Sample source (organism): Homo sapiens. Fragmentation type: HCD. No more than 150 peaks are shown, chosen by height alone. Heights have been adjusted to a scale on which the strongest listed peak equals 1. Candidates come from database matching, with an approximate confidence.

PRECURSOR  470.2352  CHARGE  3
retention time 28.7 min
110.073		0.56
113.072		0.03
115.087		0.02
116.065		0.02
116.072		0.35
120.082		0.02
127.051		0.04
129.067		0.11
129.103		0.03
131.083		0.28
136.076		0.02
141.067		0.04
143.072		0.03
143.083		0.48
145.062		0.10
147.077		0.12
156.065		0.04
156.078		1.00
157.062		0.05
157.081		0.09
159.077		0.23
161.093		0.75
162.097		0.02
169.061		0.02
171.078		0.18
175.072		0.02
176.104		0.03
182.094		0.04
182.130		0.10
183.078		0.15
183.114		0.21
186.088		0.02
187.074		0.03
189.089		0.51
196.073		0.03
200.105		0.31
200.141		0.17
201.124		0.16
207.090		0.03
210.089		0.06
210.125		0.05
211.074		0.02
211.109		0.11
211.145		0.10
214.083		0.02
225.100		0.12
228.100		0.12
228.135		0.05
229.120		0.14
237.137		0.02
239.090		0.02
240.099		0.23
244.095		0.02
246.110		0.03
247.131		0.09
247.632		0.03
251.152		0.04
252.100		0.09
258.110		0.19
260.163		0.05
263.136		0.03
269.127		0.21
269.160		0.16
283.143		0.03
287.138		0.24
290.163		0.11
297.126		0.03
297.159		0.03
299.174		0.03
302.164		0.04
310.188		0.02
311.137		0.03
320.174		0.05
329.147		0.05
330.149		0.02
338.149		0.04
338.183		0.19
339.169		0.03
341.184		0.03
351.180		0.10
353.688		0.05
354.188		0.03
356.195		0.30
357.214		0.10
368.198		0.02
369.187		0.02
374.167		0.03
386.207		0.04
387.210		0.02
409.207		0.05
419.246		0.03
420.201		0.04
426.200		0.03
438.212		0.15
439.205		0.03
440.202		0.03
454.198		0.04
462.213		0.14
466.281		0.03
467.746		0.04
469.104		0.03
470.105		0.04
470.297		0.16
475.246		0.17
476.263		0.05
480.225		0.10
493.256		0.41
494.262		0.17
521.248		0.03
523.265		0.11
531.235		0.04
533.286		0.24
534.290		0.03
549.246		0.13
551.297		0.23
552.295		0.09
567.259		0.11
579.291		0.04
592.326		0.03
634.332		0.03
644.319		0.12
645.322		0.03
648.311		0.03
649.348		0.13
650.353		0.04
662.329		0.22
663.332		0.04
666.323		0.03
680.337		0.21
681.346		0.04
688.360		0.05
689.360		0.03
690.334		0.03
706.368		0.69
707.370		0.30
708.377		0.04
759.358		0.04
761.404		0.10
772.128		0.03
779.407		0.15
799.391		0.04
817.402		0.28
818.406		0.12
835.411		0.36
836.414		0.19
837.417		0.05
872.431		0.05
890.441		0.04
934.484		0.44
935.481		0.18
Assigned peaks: imm H = 110.073, int. SA-CO = 131.083, int. SA-H2O = 141.067, int. SS-CO = 147.077, y1 = 156.078, int. SS-H2O = 157.062, y1 M+1 = 157.081, int. SA = 159.077, a2 = 161.093, a2 M+1 = 162.097, int. EG-H2O = 169.061, b2-H2O = 171.078, int. SS = 175.072, int. SL-H2O = 183.114, int. EG = 187.074, b2 = 189.089, int. AQ = 200.105, int. QV-CO = 200.141, int. SL = 201.124, int. HS-H2O = 207.090, int. VE-H2O = 211.109, int. HS = 225.100, int. SSA-H2O = 228.100, int. QV = 228.135, int. VE = 229.120, int. VH = 237.137, int. EGG = 244.095, int. SSA = 246.110, y4++ = 247.131, y4++ M+1 = 247.632, y2-H2O = 251.152, b3-H2O = 258.110, int. SAQ-H2O = 269.127, y2 = 269.160, int. SAQ = 287.138, int. AQV = 299.174, b4-H2O = 329.147, b4-H2O M+1 = 330.149, y3-H2O = 338.183, int. GGVH = 351.180, y7++ = 353.688, y7++ M+1 = 354.188, y3 = 356.195, int. SSAQ = 374.167, int. SAQV = 386.207, int. SAQV M+1 = 387.210, y8-H2O++ = 409.207, y9++ = 467.746, y4-H2O = 475.246, y4 = 493.256, y4 M+1 = 494.262, y10-NH3++ = 523.265, y5 = 592.326, y6 = 649.348, y6 M+1 = 650.353, y7-H2O = 688.360, y7-H2O M+1 = 689.360, y7 = 706.368, y7 M+1 = 707.370, y7 M+2 = 708.377, y8-H2O = 817.402, y8-H2O M+1 = 818.406, y8 = 835.411, y8 M+1 = 836.414, y8 M+2 = 837.417, y9 = 934.484, y9 M+1 = 935.481
Best candidate: TSSAQVEGGVHSLH
Estimated probability: 0.99
Modified residues: none
Formula: C58H93N19O22
Calculated monoisotopic mass: 1407.6743 Da
Precursor error: +6.7 ppm
Share of listed intensity explained: 65%
Protein: Inosine-5'-monophosphate dehydrogenase 2 (IMPDH2, P12268)
Stretches of unproven order: T1-S2, S3-Q5